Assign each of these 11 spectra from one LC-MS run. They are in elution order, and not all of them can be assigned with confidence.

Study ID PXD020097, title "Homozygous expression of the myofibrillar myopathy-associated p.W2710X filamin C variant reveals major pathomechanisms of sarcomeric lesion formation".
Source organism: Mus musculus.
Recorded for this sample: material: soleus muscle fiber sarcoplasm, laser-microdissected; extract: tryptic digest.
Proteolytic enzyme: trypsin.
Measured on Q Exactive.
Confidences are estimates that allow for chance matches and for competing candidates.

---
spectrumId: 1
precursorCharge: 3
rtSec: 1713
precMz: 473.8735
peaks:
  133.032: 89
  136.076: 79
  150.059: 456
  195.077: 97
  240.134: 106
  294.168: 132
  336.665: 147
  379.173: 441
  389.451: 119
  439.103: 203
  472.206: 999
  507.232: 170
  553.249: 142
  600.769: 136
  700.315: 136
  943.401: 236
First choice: RHSGDFGADAQGAM (90%)
Molecular formula: C57H86N20O21S
Mass error: -0.7 ppm
Share of listed intensity explained: 69%
Bond coverage: 6 of 13
Peak identities: 150.059 is y1, 294.168 is b2, 553.249 is b5, 700.315 is b6, 379.173 is b7(2+), 943.401 is b9, 472.206 is b9(2+)

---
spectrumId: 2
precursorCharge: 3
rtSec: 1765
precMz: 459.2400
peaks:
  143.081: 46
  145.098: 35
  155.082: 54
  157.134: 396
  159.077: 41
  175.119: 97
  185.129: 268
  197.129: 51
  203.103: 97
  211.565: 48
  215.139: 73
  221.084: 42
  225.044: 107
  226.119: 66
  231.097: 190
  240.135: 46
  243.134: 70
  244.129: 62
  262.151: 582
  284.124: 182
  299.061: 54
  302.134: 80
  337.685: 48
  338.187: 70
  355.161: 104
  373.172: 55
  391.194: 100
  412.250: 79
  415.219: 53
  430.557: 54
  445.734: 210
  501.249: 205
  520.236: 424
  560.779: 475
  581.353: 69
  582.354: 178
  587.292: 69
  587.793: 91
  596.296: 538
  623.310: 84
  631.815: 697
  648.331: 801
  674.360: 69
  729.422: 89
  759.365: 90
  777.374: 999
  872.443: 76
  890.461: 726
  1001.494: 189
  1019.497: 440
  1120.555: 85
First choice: IAATELEKEESR (99%)
Molecular formula: C57H98N16O23
Mass error: -0.7 ppm
Share of listed intensity explained: 87%
Bond coverage: 11 of 11
Peak identities: 175.119 is y1, 262.151 is y2, 391.194 is y3, 520.236 is y4, 648.331 is y5, 777.374 is y6, 890.461 is y7, 445.734 is y7(2+), 1019.497 is y8, 1120.555 is y9, 560.779 is y9(2+), 596.296 is y10(2+), 631.815 is y11(2+), 185.129 is b2, 759.365 is y6-H2O, 872.443 is y7-H2O, 1001.494 is y8-H2O, 501.249 is y8-H2O(2+), 587.292 is y10-H2O(2+), 157.134 is a2, 143.081 is int AA, 203.103 is int TE-CO, 215.139 is int EL-CO, 226.119 is int AAT-H2O, 231.097 is int TE, 243.134 is int EL, 244.129 is int AAT, 284.124 is int ATE-H2O, 302.134 is int ATE, 373.172 is int AATE, 415.219 is int ATEL, 587.793 is y10-H2O(2+) M+1

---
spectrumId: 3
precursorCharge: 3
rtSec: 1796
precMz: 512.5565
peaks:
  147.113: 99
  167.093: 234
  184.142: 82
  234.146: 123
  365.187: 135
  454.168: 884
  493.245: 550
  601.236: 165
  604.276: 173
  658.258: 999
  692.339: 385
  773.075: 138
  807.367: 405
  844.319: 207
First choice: (cam)-HSGDFGADAQGAMSK (65%); else H(cam)SGDFGADAQGAMSK (5%)
Positional isomers that this scan does not fully resolve.
Peak identities, taking the likeliest candidate: 147.113 is y1, 234.146 is y2, 365.187 is y3, 493.245 is y5, 692.339 is y7, 807.367 is y8, 454.168 is b4, 601.236 is b5, 658.258 is b6, 844.319 is b8, 604.276 is y6-NH3, 167.093 is a1

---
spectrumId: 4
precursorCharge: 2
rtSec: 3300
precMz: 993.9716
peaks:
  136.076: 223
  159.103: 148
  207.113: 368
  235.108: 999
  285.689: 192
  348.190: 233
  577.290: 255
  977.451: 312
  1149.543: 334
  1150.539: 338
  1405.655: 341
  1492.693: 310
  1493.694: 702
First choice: AYLFSGAQTAEAEASSGGAAK (90%)
Molecular formula: C85H131N23O32
Mass error: -2.2 ppm
Share of listed intensity explained: 78%
Bond coverage: 7 of 20
Peak identities: 577.290 is y7, 977.451 is y11, 1149.543 is y13, 1405.655 is y16, 1492.693 is y17, 235.108 is b2, 348.190 is b3, 207.113 is a2, 136.076 is Y immonium, 1150.539 is y13 M+1

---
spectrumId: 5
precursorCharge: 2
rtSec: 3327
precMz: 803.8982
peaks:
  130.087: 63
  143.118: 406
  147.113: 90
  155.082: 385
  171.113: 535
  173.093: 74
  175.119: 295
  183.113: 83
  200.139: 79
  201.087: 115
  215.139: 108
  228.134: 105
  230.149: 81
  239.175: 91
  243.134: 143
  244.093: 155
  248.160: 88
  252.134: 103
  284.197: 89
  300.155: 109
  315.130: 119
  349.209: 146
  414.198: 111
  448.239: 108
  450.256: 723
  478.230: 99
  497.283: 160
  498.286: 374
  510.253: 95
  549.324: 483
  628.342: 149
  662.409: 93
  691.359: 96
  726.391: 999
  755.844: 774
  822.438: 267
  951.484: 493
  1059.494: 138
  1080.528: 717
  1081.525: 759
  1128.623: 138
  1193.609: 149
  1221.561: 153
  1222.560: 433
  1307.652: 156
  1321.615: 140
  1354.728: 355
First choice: VAENLEEC(cam)IVTTTK (90%)
Molecular formula: C67H115N17O26S
Mass error: -6.3 ppm
Share of listed intensity explained: 56%
Bond coverage: 12 of 13
Peak identities: 147.113 is y1, 248.160 is y2, 349.209 is y3, 450.256 is y4, 549.324 is y5, 662.409 is y6, 822.438 is y7, 951.484 is y8, 1080.528 is y9, 1193.609 is y10, 1307.652 is y11, 171.113 is b2, 300.155 is b3, 414.198 is b4, 130.087 is y1-NH3, 230.149 is y2-H2O, 510.253 is b5-NH3, 143.118 is a2, 173.093 is int AE-CO, 200.139 is int NL-CO, 201.087 is int AE, 215.139 is int LE-CO, 228.134 is int NL, 243.134 is int LE, 244.093 is int EN, 315.130 is int AEN, 1081.525 is y9 M+1

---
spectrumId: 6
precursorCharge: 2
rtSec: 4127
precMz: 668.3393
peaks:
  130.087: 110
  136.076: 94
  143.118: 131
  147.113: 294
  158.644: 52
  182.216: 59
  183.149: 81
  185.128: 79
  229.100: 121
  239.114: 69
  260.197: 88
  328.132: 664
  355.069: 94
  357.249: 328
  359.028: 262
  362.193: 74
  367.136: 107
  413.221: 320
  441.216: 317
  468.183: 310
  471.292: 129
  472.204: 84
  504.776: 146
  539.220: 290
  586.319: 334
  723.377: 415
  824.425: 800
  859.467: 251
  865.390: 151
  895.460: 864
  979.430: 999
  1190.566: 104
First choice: C(pyrocam)LALATHDNPLK (70%)
Peak identities: 147.113 is y1, 260.197 is y2, 357.249 is y3, 471.292 is y4, 586.319 is y5, 723.377 is y6, 362.193 is y6(2+), 824.425 is y7, 895.460 is y8, 504.776 is y9(2+), 328.132 is b3, 441.216 is b4, 865.390 is b8, 979.430 is b9, 130.087 is y1-NH3, 229.100 is a2, 413.221 is a4, 185.128 is int LA, 239.114 is int TH, 367.136 is int HDN, 468.183 is int THDN

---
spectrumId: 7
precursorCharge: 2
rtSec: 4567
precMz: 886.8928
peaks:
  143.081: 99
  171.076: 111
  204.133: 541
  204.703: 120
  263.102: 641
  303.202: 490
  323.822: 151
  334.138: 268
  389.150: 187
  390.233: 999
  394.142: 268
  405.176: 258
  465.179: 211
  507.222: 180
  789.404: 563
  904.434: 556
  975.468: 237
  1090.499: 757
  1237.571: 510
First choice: not identified

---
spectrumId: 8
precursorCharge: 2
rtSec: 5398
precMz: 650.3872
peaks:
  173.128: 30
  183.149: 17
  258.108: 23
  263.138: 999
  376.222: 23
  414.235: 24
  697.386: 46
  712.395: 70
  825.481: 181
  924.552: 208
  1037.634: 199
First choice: KVGEALNLVIPF (90%)
Molecular formula: C62H102N14O16
Mass error: +0.0 ppm
Share of listed intensity explained: 95%
Bond coverage: 5 of 11
Peak identities: 263.138 is y2, 376.222 is y3, 414.235 is b4, 712.395 is b7, 825.481 is b8, 924.552 is b9, 1037.634 is b10, 258.108 is int GEA

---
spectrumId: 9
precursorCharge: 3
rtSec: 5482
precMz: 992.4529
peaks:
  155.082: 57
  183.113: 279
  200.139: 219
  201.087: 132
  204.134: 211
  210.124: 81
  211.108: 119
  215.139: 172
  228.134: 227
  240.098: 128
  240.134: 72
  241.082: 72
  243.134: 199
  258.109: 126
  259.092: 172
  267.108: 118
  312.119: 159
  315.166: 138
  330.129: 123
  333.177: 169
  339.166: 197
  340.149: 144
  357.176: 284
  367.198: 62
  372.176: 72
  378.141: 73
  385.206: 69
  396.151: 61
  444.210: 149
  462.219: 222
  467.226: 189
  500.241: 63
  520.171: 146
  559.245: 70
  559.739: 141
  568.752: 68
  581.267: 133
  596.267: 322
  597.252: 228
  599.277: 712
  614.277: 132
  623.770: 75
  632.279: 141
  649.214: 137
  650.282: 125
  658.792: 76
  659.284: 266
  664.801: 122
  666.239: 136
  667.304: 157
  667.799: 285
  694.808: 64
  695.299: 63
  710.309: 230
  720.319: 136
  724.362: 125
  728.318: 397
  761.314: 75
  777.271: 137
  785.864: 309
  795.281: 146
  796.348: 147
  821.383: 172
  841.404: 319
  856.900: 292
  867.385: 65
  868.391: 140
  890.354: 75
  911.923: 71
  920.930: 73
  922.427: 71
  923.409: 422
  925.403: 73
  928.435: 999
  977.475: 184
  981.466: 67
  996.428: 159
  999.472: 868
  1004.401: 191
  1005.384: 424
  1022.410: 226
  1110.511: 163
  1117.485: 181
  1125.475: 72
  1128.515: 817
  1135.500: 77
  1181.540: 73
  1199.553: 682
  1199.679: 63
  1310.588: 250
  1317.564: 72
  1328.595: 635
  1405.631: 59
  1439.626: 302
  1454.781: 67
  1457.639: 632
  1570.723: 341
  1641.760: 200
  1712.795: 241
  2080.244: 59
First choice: QVEQEKC(triox)ELQAALEEAEASLEHEEGK (45%); else QVEQEKC(triox)EIQAALEEAEASLEHEEGK (45%)
I/L variants: identical fragment masses.
Peak identities, taking the likeliest candidate: 204.134 is y2, 333.177 is y3, 462.219 is y4, 599.277 is y5, 728.318 is y6, 841.404 is y7, 928.435 is y8, 999.472 is y9, 500.241 is y9(2+), 1128.515 is y10, 1199.553 is y11, 1328.595 is y12, 664.801 is y12(2+), 1457.639 is y13, 1570.723 is y14, 785.864 is y14(2+), 1641.760 is y15, 821.383 is y15(2+), 1712.795 is y16, 856.900 is y16(2+), 920.930 is y17(2+), 977.475 is y18(2+), 1117.485 is y20(2+), 1181.540 is y21(2+), 228.134 is b2, 357.176 is b3, 614.277 is b5, 1022.410 is b8, 1135.500 is b9, 632.279 is b10(2+), 667.799 is b11(2+), 1405.631 is b12, 315.166 is y3-H2O, 444.210 is y4-H2O, 581.267 is y5-H2O, 710.309 is y6-H2O, 981.466 is y9-H2O, 1110.511 is y10-H2O, 1310.588 is y12-H2O, 1439.626 is y13-H2O, 720.319 is y13-H2O(2+), 911.923 is y17-H2O(2+), 210.124 is b2-H2O, 211.108 is b2-NH3, 339.166 is b3-H2O, 340.149 is b3-NH3, 467.226 is b4-H2O, 596.267 is b5-H2O, 597.252 is b5-NH3, 724.362 is b6-H2O, 1004.401 is b8-H2O, 1005.384 is b8-NH3, 559.245 is b9-H2O(2+), 559.739 is b9-NH3(2+), 623.770 is b10-NH3(2+), 1317.564 is b11-NH3, 658.792 is b11-H2O(2+), 659.284 is b11-NH3(2+), 694.808 is b12-NH3(2+), 200.139 is a2, 201.087 is int EA, 215.139 is int EL-CO, 240.098 is int EQ-H2O, 241.082 is int EE-H2O, 243.134 is int EL, 258.109 is int EQ, 259.092 is int EE, 267.108 is int EH, 312.119 is int EEA-H2O, 330.129 is int EEA, 372.176 is int LEE, 378.141 is int EHE-H2O, 385.206 is int AALE, 396.151 is int EHE

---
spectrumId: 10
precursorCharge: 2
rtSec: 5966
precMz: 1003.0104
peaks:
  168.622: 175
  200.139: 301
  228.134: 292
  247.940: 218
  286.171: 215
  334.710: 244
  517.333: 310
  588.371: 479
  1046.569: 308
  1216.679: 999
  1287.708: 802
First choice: NLTEEMAGLDETIAK(fo)LTK (40%)
Peak identities: 517.333 is y4, 588.371 is y5, 1046.569 is y9, 1216.679 is y11, 1287.708 is y12, 228.134 is b2, 200.139 is a2

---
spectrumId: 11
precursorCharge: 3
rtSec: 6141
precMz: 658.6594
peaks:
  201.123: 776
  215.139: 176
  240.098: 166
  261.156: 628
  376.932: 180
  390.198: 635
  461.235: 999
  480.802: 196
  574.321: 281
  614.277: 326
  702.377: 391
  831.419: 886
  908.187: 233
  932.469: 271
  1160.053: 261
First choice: NLQEEISDLTEQLGE(me)GGK (35%)
Peak identities: 261.156 is y3, 461.235 is y5, 574.321 is y6, 702.377 is y7, 831.419 is y8, 932.469 is y9, 614.277 is b5, 201.123 is int IS, 215.139 is int LT